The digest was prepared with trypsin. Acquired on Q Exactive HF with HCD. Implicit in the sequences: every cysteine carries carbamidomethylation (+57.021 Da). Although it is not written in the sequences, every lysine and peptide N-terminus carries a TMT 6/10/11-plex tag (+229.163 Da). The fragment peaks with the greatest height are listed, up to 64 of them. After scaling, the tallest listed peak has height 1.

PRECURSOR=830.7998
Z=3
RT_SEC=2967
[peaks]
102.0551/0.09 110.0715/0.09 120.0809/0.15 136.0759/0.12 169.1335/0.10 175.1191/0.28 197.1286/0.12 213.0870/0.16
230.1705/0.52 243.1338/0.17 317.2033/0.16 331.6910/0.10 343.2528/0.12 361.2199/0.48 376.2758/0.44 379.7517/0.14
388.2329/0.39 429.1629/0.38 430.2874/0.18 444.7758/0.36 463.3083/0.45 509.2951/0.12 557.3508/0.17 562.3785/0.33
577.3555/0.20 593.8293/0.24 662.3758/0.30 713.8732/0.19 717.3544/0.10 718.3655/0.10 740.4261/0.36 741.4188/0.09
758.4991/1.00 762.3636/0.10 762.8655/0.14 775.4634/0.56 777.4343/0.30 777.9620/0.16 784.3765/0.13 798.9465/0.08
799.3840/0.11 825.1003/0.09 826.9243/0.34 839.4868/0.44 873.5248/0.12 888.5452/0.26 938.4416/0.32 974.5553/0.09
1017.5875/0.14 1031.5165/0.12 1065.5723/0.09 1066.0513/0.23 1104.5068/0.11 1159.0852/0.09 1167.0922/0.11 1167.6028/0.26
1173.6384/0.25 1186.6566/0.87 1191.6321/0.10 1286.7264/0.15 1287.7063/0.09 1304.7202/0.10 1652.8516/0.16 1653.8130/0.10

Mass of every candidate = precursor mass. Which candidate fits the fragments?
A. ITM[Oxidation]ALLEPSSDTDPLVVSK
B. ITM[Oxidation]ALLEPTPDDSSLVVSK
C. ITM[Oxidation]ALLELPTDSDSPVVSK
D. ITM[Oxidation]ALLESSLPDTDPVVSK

Pick D, ITM[Oxidation]ALLESSLPDTDPVVSK. Matched b and y ions per candidate: 8 for A, 8 for B, 10 for C and 14 for D.

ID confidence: firm
Fragment ions:
y1 +K	376.2758
y2 +S	463.3083
y3 +V	562.3785
y5 +PV	758.4991
y5^2	379.7517
y6 +D	873.5248
y9 +PDT	1186.6566
y9^2	593.8293
b1 +I	343.2528
b4 +TM[Oxidation]A	662.3758
b5 +L	775.4634
b6 +L	888.5452
b7 +E	1017.5875
b10 +SSL	1304.7202
y18-H2O^2	1065.5723
y18-NH3^2	1066.0513
b9-H2O	1173.6384
b10-H2O	1286.7264
int. PV-CO	169.1335
int. PV	197.1286
int. PD	213.0870
int. LE	243.1338
int. PDTD	429.1629
imm E	102.0551
cleaved tag	230.1705